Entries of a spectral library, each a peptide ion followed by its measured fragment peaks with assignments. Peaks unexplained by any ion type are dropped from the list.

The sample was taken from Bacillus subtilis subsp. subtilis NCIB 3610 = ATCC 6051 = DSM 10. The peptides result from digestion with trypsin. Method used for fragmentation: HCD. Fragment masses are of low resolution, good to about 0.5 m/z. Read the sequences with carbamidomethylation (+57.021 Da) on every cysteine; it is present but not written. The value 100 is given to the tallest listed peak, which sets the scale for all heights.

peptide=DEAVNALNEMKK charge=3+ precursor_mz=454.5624
(217.2, 100) a2|(245.1, 63) b2|(257.3, 4) y2-H2O|(275.1, 14) y2|(298.1, 6) b3-H2O|
(316.2, 21) b3|(357.2, 10) b7++|(381.9, 7) y6++|(406.2, 15) y3|(415.2, 4) b4|
(417.4, 17) y7++|(474.4, 48) y8++|(517.3, 5) y4-H2O|(524.0, 27) y9++|(529.3, 11) b5|
(535.2, 8) y4|(559.5, 36) y10++|(600.1, 6) b6|(632.2, 11) y5-NH3|(649.2, 45) y5|
(650.2, 13) y5 M+1|(762.3, 33) y6|(763.4, 10) y6 M+1|(833.4, 27) y7|(834.4, 10) y7 M+1|
(930.4, 10) y8-NH3|(931.5, 4) y8-NH3 M+1|(947.4, 41) y8|(948.6, 23) y8 M+1
ID confidence: 99%

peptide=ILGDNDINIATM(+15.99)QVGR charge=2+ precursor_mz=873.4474
(227.2, 54) b2|(232.2, 82) y2|(284.2, 19) b3|(331.1, 23) y3|(399.2, 16) b4|
(459.2, 28) y4|(600.2, 24) a6|(606.1, 19) y5|(611.2, 50) b6-NH3|(628.2, 34) b6|
(707.2, 49) y6|(778.2, 100) y7|(827.3, 32) a8|(891.4, 28) y8|(1005.4, 65) y9
ID confidence: 99%

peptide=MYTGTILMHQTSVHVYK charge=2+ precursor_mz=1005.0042
(267.1, 100) a2|(292.1, 15) y2-H2O|(295.0, 45) b2|(310.2, 84) y2|(396.2, 23) b3|
(409.2, 66) y3|(536.1, 53) b5-H2O|(546.2, 76) y4|(554.1, 23) b5|(645.3, 22) y5|
(649.2, 45) b6-H2O|(667.2, 16) b6|(672.0, 15) y11++|(732.4, 33) y6|(762.3, 29) b7-H2O|
(778.9, 18) y13++|(780.4, 33) b7|(800.8, 82) b14++|(807.4, 19) y14++|(833.3, 32) y7|
(850.4, 36) b15++|(858.0, 31) y15++|(893.3, 16) b8-H2O|(932.0, 17) b16++|(961.6, 35) y8|
(996.4, 38) prec-H2O++|(1048.5, 20) b9|(1098.5, 85) y9|(1099.7, 28) y9 M+1|(1176.6, 21) b10
ID confidence: 99%